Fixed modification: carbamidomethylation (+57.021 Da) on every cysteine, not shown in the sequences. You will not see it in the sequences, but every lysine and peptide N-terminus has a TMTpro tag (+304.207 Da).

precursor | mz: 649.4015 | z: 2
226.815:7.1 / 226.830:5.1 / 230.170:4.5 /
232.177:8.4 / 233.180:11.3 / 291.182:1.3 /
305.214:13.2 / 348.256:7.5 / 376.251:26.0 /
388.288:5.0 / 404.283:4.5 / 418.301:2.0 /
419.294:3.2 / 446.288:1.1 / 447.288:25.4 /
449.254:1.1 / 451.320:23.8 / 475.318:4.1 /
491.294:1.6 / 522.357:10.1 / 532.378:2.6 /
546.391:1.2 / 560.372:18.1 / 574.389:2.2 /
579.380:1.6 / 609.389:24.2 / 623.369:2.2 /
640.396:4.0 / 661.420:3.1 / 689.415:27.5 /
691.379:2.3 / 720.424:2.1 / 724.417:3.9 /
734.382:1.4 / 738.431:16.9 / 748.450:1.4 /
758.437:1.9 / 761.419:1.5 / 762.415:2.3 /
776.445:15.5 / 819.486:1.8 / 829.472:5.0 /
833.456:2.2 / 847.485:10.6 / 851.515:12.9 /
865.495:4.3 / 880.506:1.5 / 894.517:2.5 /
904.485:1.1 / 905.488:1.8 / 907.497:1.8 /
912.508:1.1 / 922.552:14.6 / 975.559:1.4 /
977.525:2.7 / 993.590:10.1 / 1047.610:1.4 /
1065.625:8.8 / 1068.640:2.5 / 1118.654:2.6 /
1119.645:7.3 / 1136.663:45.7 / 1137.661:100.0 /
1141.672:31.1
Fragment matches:
* 689.415 = b4
* 376.251 = b1
* 447.288 = b2
* 609.389 = y3
* 451.320 = y1
* 560.372 = b3
* 738.431 = y4
* 776.445 = b5
* 922.552 = y6
* 305.214 = tag ion
* 851.515 = y5
* 847.485 = b6
* 522.357 = y2
* 348.256 = a1
* 829.472 = b6-18
* 640.396 = precursor-18^2+
* 419.294 = a2
* 661.420 = a4
* 532.378 = a3
* 720.424 = y4-18
* 758.437 = b5-18
* 819.486 = a6
* 748.450 = a5
Sequence: AALESAK, probability 99%
Calculated monoisotopic mass: 1296.7898 Da | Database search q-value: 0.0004

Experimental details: Protease for the digest: trypsin. Note that the instrument was Orbitrap Fusion Lumos.